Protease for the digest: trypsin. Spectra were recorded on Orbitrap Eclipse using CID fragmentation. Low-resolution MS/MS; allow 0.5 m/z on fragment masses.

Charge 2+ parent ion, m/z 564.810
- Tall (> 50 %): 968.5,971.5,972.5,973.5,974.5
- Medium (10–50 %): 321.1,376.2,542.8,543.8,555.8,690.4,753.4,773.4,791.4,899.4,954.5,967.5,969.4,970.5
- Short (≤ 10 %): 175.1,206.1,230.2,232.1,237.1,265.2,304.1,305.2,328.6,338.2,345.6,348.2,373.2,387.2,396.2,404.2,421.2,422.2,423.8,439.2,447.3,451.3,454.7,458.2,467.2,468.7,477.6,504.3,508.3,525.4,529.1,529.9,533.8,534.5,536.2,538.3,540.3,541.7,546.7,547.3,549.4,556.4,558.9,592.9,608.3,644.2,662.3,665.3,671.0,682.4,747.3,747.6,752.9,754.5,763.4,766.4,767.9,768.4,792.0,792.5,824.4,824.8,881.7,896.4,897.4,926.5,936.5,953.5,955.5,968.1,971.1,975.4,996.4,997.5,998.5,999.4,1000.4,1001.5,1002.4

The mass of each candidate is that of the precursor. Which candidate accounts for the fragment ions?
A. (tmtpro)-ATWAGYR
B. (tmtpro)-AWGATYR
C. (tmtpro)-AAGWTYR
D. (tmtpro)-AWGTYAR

C fits best. Matched ions (b and y): 7 for A, 8 for B, 11 for C and 4 for D.

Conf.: 99%
Peak annotations:
  175.1 y1
  338.2 y2
  439.2 y3
  682.4 y5
  753.4 y6
  376.2 b1
  447.3 b2
  504.3 b3
  690.4 b4
  791.4 b5
  954.5 b6
  321.1 y2-NH3
  422.2 y3-NH3
  773.4 b5-H2O
  936.5 b6-H2O
  348.2 a1
  926.5 a6
  555.8 precursor-H2O++
  754.5 y6 isotope
  955.5 b6 isotope